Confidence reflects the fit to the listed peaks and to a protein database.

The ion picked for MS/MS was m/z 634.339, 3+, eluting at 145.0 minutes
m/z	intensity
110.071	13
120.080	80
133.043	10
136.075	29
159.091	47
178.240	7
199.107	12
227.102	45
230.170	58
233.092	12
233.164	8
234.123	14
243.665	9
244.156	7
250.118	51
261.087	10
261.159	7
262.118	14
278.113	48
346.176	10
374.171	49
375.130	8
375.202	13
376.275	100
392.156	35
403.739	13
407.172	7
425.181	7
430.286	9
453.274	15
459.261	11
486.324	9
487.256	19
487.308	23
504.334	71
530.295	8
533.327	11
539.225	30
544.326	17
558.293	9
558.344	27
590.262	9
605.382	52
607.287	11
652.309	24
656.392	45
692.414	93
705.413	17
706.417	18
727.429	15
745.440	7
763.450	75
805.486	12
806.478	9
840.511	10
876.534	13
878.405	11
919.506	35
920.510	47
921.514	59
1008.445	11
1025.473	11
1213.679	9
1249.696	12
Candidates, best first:
#1 NYNFLPEFLASTQK[+229.1629], 0.99
Chemical formula: C86[13C]4H134N19[15N]O25; Monoisotopic mass: 1899.9934 Da; Intensity explained: 67%; Bonds covered: 11 of 13; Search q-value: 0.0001; Neutral mass: 1899.995 Da; Residues whose order the peaks leave open: N1-Y2, P6-E7
Peak identities: imm. F = 120.080 | imm. Y = 136.075 | internal PE-CO = 199.107 | internal PE = 227.102 | whole tag = 230.170 | internal FL-CO = 233.164 | internal NF-CO = 234.123 | y2-NH3++ = 244.156 | a2 = 250.118 | b2-NH3 = 261.087 | internal FL = 261.159 | internal NF = 262.118 | b2 = 278.113 | internal PEF = 374.171 | b3-NH3 = 375.130 | internal NFL = 375.202 | y1 = 376.275 | b3 = 392.156 | internal YNF = 425.181 | y2-H2O = 486.324 | internal FLPE = 487.256 | y2-NH3 = 487.308 | y2 = 504.334 | b4 = 539.225 | internal PEFLA = 558.293 | y3 = 605.382 | b5 = 652.309 | y4 = 692.414 | y5-H2O = 745.440 | y5 = 763.450 | y6 = 876.534 | b7 = 878.405 | b8-NH3 = 1008.445 | b8 = 1025.473 | y9 = 1249.696

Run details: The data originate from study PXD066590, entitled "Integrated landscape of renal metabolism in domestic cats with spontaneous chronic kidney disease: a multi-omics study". Origin (species): Felis catus. Sample details: material: kidney medulla. The sample was digested using trypsin. Instrument | Orbitrap Fusion Lumos.